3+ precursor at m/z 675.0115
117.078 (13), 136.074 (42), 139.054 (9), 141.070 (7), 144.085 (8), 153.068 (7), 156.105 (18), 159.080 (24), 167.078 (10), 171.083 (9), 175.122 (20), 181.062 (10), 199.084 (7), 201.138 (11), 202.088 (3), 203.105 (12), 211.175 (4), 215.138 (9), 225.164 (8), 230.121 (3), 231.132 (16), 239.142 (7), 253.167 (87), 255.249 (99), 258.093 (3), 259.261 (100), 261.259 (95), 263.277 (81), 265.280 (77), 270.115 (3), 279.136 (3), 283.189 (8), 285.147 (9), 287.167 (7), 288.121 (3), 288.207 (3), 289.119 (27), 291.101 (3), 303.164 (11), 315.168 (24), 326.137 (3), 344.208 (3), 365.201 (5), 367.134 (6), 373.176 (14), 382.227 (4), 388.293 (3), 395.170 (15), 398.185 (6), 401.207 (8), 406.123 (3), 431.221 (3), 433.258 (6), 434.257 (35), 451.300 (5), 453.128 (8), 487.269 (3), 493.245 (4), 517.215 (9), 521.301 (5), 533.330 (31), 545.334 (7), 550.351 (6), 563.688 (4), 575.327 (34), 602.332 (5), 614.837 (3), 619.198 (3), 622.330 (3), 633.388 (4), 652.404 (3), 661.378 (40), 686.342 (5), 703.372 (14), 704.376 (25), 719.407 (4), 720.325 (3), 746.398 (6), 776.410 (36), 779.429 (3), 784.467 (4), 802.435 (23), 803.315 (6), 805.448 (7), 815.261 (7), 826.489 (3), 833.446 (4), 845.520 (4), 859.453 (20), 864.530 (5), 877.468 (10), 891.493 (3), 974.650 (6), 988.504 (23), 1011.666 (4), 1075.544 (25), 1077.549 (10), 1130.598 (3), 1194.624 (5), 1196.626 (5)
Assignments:
175.122  y1
288.207  y2
703.372  y6
802.435  y7
988.504  y9
1075.544  y10
434.257  b1
533.330  b2
661.378  b3
776.410  b4
877.468  b5
686.342  y6-NH3
859.453  b5-H2O
633.388  a3
Possible sequences:
1. (tmtpro)-EVQDTASGEVQSAELR - confident
Modified residues: a TMTpro tag on the N-terminus
Chemical formula: C77[13C]7H140N22[15N]2O33
Theoretical neutral mass: 2022.0190 Da
Precursor mass error: -3.1 ppm
Organism: Cricetulus griseus
Neutral mass: 2022.013 Da
Residues whose order the peaks leave open: G8-E9, Q11-E14

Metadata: The sample comes from Cricetulus griseus. Recorded for this sample: run type: fraction series; strain: CHO-K1 GS; material: cells; extract: tryptic peptides, high pH reversed-phase fraction; fraction: fraction 1. Proteolysis: trypsin. The mass spectrometer was timsTOF Pro.